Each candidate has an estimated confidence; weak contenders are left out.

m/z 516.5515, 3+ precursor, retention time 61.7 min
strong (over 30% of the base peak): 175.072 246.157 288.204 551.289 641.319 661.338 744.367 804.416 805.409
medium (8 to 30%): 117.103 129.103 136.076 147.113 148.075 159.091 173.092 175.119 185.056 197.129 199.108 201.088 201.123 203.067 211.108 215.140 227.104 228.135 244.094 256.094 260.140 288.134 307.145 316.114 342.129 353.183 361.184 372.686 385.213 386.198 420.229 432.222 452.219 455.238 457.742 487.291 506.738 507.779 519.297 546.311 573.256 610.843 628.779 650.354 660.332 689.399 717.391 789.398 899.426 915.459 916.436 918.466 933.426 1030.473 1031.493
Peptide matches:
1. DSAEDPEYWGNHK - 99%
Error: +0.1 ppm | Explained intensity: 25% | Cleavages seen: 7 of 12 | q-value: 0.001 | Residues the ladder does not order: D1-S2, A3-E4, E7-Y8, G10-H12
Fragment annotation: 129.103 = y1-H2O | 136.076 = immonium Y | 147.113 = y1 | 159.091 = immonium W | 175.072 = a2 | 185.056 = b2-H2O | 203.067 = b2 | 256.094 = b3-H2O | 316.114 = int AED | 342.129 = int EDP | 455.238 = y4 | 506.738 = y8-H2O 2+ | 573.256 = y9 2+ | 641.319 = y5 | 933.426 = y7 | 1030.473 = y8

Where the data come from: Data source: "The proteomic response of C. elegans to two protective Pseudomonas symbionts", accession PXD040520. The material is from Caenorhabditis elegans. Conditions of this sample: material: whole body; genotype: wild type; treatment: Escherichia coli OP50 (control); time: 12 h post L4 (young adult); medium: peptone-free medium plates. The digest was prepared with trypsin. Spectra were recorded on Orbitrap Fusion Lumos using HCD fragmentation.